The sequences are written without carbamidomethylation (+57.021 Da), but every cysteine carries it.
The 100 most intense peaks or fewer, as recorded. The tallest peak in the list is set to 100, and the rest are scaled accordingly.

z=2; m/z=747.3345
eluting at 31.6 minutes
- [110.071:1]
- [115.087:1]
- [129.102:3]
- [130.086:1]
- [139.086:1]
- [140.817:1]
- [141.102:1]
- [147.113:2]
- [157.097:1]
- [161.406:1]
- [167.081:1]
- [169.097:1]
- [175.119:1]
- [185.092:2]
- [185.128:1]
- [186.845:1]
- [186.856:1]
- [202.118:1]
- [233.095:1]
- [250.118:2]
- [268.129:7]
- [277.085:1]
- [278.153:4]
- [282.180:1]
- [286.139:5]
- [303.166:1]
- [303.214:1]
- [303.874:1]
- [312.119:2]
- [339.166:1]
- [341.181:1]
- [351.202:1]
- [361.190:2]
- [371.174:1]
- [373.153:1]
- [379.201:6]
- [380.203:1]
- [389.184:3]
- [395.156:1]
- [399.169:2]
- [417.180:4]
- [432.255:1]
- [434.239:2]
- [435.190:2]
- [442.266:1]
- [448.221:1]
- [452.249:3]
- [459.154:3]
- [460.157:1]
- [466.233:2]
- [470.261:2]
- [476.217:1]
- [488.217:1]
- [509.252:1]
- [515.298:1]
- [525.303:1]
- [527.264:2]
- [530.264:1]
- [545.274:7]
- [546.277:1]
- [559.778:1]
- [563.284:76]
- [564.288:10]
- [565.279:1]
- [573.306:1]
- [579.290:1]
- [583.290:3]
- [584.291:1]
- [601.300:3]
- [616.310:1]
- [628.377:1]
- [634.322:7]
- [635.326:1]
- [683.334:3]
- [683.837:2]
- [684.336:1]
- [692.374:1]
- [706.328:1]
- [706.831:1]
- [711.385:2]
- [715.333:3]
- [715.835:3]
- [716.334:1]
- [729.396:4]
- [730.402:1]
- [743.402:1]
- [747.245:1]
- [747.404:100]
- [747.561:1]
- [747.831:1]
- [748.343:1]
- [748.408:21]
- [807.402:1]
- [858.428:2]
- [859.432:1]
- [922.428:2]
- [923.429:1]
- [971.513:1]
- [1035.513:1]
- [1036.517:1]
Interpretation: (pyro)-QAEM(ox)LDDLM(ox)EKR, probability 90%
Formula: C60H100N16O24S2
Monoisotopic mass: 1492.6538 Da
Precursor mass error: +0.4 ppm
Share of listed intensity explained: 8%
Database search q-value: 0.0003
Protein: Adenylate kinase 2, mitochondrial (AK2, P54819)
Location: 107-118
Neutral mass: 1492.654 Da
Order taken from the database: Q1-E3
Fragment ions:
y1 175.119
y2 303.214
b3 312.119
b4-CH4SO 395.156
y3 432.255
b4 459.154
b4 isotope 460.157
y8-H2O++ 509.252
y4 579.290
y5-CH4SO 628.377
y5 692.374
parent-CH4SO++ 715.333
parent-CH4SO++ isotope 715.835
parent-CH4SO++ 2nd isotope 716.334
y6-CH4SO 743.402
y6 807.402
y7-CH4SO 858.428
y7-CH4SO isotope 859.432
y7 922.428
y7 isotope 923.429
y8-CH4SO 971.513
y8 1035.513
y8 isotope 1036.517

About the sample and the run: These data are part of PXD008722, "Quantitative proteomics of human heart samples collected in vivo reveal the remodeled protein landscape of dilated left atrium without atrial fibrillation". The biological source of the sample is Homo sapiens. Cleaved with trypsin. Fragmentation by HCD; spectra measured on Q Exactive.